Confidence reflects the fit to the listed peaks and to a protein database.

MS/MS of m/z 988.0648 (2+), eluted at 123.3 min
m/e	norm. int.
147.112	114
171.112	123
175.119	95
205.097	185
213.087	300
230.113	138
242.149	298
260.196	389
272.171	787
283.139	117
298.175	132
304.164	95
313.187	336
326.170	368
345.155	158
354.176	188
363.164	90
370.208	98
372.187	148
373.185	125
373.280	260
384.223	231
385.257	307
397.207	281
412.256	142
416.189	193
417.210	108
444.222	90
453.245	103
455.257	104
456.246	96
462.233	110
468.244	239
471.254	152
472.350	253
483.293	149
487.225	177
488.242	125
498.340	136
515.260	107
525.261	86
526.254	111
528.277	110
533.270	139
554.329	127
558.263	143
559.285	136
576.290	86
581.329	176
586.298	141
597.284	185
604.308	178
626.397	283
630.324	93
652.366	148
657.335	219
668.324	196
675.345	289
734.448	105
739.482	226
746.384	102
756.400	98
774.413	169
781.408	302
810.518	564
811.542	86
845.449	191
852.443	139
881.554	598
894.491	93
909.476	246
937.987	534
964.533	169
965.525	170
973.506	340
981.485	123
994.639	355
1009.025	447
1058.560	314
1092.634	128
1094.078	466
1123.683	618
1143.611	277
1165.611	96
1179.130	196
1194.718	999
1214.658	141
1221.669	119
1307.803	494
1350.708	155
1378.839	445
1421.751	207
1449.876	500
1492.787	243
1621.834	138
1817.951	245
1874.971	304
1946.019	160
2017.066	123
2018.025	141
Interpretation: AEPDIAALAELAALQLLPR, almost certain
Mods: none
Molecular formula: C89H151N23O27
Error: +0.0 ppm
Peak labels:
- 175.119: y1+
- 272.171: y2+
- 385.257: y3+
- 498.340: y4+
- 626.397: y5+
- 739.482: y6+
- 810.518: y7+
- 881.554: y8+
- 994.639: y9+
- 1123.683: y10+
- 1194.718: y11+
- 1307.803: y12+
- 1378.839: y13+
- 1449.876: y14+
- 526.254: b5+
- 597.284: b6+
- 668.324: b7+
- 781.408: b8+
- 852.443: b9+
- 981.485: b10+
- 1165.611: b12+
- 313.187: ALQ internal
- 326.170: PDI internal
- 384.223: AALQ internal
- 397.207: PDIA internal
- 468.244: PDIAA internal
- 581.329: PDIAAL internal
Apparently also in the isolation window: FGVSAAAAVAVAAGPVEAAEEKTEFDVILK (3+, m/z 987.53): y1+ 147.112, b2+ 205.097, y2+ 260.196, b3+ 304.164, y3+ 373.280, b5+ 462.233, y4+ 472.350, b6+ 533.270, b7+ 604.308, b8+ 675.345, y6+ 734.448, b9+ 774.413, b10+ 845.449, y8+ 964.533, y9+ 1092.634, b14+ 1143.611, y10+ 1221.669, y11+ 1350.708, y12+ 1421.751, y13+ 1492.787, y14+ 1621.834, y16+ 1817.951, y17+ 1874.971, y18+ 1946.019

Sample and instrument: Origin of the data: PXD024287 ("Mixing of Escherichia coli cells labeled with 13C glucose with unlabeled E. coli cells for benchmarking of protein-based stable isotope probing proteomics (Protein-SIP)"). The origin of the sample is Escherichia coli. Recorded for this sample: strain: K-12; material: cell pellet; medium: M9 minimal medium with glucose. Digestion protease: trypsin. Which instrument and fragmentation? Q Exactive Plus and HCD.